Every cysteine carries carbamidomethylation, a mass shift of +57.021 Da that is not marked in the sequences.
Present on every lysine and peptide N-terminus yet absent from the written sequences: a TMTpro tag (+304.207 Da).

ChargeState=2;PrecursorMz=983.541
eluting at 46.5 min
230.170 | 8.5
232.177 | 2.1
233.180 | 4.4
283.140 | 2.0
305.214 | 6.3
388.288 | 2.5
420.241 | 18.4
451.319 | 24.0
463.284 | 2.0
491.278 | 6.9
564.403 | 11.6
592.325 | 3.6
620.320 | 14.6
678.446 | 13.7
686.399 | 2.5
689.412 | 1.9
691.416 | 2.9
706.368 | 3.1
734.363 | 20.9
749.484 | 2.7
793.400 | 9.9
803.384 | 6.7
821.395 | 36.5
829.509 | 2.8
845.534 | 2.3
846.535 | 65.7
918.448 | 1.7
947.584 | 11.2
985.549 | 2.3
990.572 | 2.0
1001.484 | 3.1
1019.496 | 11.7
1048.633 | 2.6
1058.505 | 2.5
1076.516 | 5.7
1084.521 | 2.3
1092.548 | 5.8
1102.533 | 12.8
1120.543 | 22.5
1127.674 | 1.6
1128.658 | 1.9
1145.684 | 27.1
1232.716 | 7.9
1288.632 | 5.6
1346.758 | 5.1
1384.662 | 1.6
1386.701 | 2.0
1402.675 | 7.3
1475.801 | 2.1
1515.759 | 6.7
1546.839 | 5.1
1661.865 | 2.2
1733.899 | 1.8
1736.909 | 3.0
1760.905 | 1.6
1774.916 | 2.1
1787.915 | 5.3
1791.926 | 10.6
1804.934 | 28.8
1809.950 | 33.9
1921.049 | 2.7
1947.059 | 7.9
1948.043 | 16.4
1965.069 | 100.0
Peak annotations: 451.32 is y(1) +K; 564.40 is y(2) +L; 678.45 is y(3) +N; 749.48 is y(4) +A; 846.54 is y(5) +P; 947.58 is y(6) +T; 1048.63 is y(7) +T; 1145.68 is y(8) +P; 1232.72 is y(9) +S; 1346.76 is y(10) +N; 1475.80 is y(11) +E; 1546.84 is y(12) +A; 420.24 is b(1) +D; 491.28 is b(2) +A; 620.32 is b(3) +E; 734.36 is b(4) +N; 821.40 is b(5) +S; 918.45 is b(6) +P; 1019.50 is b(7) +T; 1120.54 is b(8) +T; 1288.63 is b(10) +PA; 1402.68 is b(11) +N; 1515.76 is b(12) +L; 829.51 is y(5)-NH3; 1127.67 is y(8)-H2O; 1128.66 is y(8)-NH3; 803.38 is b(5)-H2O; 1001.48 is b(7)-H2O; 1102.53 is b(8)-H2O; 1384.66 is b(11)-H2O; 463.28 is a(2); 592.33 is a(3); 706.37 is a(4); 793.40 is a(5); 1092.55 is a(8); 283.14 is int. PAN; 305.21 is intact tag
Suggested sequence: DAENSPTTPANLK
Posterior probability: 0.99
Other possibilities: none close
Molecular formula: C72[13C]14H142N18[15N]4O29
Share of listed intensity explained: 60%
Backbone bonds with an ion: 12 of 12
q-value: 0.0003
Protein: Breast carcinoma-amplified sequence 1 homolog (Bcas1, Q3ZB98)
Location: 310-322
Observed mass: 1965.067 Da

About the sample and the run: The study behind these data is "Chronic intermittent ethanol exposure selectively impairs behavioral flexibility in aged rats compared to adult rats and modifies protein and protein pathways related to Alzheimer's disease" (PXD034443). Sample species: Rattus norvegicus. Peptides were produced with trypsin as the protease. Acquisition was done on Q Exactive HF.